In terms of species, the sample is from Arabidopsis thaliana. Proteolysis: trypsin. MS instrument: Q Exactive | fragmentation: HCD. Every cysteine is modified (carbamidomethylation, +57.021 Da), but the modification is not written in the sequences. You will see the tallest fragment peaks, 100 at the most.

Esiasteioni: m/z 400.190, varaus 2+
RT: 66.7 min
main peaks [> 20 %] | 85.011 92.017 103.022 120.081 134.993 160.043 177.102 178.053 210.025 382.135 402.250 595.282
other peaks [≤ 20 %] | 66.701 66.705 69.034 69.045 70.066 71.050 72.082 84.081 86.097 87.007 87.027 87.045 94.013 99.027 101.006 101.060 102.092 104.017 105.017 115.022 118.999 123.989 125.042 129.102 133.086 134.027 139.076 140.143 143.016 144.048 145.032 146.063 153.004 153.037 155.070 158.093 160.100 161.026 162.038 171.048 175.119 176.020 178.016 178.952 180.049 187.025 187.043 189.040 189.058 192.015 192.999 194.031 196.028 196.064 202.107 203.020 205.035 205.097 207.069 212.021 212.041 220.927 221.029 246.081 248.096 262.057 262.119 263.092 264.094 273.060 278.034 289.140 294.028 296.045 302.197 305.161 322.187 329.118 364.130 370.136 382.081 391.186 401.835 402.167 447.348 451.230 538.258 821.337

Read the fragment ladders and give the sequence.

The neutral mass of the precursor (m/z 400.190, 2+) is 798.365 Da.

y series (read from the C-terminus; start 19.018, water plus a proton):
y1 175.119: +156.101 = R
y2 322.187: +147.068 = F
y3 451.230: +129.043 = E
y4 538.258: +87.028 = S
y5 595.282: +57.024 = G
Beyond the last y ion, up to the whole peptide (MH+): 204.09 = a mass that would fit F + G

b ions: N-terminus first, starting mass one proton (1.007):
b2 205.097: +204.090 = a mass that would fit F + G
b3 262.119: +57.022 = G

So far the sequence reads [gap 204.090]GSEFR, with masses in place of the unread parts.

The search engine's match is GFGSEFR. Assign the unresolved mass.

GF accounts for the 204.090 gap (calc. 204.090).
Total: 798.366 Da calculated, 798.365 Da from the precursor.

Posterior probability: 98%
Marked peaks: immonium F = 120.081; y1-17 = 158.093; y1 = 175.119; a2 = 177.102; b2 = 205.097; b3 = 262.119; y5-18^2+ = 289.140; y2-17 = 305.161; y2 = 322.187; precursor-18^2+ = 391.186; y3 = 451.230; y4 = 538.258; y5 = 595.282